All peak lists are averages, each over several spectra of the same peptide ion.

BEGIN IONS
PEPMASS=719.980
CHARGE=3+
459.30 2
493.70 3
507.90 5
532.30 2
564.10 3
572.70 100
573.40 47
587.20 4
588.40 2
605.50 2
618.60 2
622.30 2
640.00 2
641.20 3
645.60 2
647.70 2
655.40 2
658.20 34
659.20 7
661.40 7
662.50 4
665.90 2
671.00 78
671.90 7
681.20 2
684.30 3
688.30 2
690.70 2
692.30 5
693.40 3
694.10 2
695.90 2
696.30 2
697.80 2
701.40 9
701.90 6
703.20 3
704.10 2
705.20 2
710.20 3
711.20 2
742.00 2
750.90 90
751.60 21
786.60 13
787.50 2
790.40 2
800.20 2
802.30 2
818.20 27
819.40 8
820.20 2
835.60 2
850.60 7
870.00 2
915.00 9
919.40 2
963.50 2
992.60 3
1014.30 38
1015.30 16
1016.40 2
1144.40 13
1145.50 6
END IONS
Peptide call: AEEEQAC[+57.0215]PVPQEEEEEVR
Match confidence: secure
PTMs: carbamidomethylation on C7
Backbone bonds with an ion: 7 of 17
Interpreted peaks: [(572.70, "y9^2+"), (750.90, "y12^2+"), (671.00, "y11^2+"), (1014.30, "b9"), (658.20, "b6"), (818.20, "b7"), (1015.30, "b9 isotope"), (1144.40, "y9"), (786.60, "y13^2+"), (915.00, "y15^2+"), (659.20, "b6 isotope"), (1145.50, "y9 isotope"), (587.20, "b5"), (641.20, "b6-NH3"), (800.20, "b7-H2O"), (622.30, "y10^2+"), (532.30, "y4")]

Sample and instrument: The material is from Rattus norvegicus. Fragmentation was done with CID. The fragment scans are low resolution (about ±0.5 m/z).